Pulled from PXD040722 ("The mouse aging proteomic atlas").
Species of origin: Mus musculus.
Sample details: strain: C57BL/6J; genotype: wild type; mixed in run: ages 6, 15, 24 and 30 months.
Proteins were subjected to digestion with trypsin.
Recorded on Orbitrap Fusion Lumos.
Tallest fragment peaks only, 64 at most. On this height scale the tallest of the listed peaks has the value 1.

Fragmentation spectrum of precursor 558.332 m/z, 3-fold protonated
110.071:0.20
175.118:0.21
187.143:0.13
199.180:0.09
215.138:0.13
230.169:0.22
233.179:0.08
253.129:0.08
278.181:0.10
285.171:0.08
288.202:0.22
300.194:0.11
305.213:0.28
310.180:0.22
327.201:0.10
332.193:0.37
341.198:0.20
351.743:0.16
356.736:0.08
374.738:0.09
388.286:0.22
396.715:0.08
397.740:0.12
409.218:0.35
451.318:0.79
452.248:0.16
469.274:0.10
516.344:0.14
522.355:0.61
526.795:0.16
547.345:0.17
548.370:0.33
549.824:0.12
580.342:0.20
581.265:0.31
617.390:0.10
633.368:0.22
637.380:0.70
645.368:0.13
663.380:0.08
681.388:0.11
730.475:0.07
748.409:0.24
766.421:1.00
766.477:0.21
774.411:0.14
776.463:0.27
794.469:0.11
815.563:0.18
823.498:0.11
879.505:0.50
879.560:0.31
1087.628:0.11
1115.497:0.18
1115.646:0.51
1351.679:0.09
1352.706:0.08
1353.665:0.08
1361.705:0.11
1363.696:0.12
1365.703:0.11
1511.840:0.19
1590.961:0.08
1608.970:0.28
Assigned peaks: y(4) = 766.421, y(1) = 451.318, y(3) = 637.380, y(2) = 522.355, y(5) = 879.505, b(3)-H2O(2+) = 332.193, cleaved tag = 305.213, b(4)-H2O = 776.463, y(4)-H2O = 748.409, a(4) = 766.477, b(2) = 580.342, b(3)(2+) = 341.198, b(2)-CH4SO = 516.344, b(4)(2+) = 397.740, b(3) = 681.388, b(7)-CH4SO = 1087.628, b(4) = 794.469, b(3)-CH4SO = 617.390, b(3)-H2O = 663.380, b(4)-CH4SO = 730.475
Candidates, best first:
1. M(ox)K(tmtpro)TIIEDAK(tmtpro) (confidence 0.99)
Chemical formula: C61[13C]14H131N13[15N]4O22S | Monoisotopic mass: 1671.9726 Da | Bonds covered: 7 of 8 | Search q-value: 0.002 | From protein: MICOS complex subunit Mic60 (Immt, Q8CAQ8) | Position in protein: 304-312 | Species: Mus musculus | Observed mass: 1671.974 Da | Stretches of unproven order: M1-K2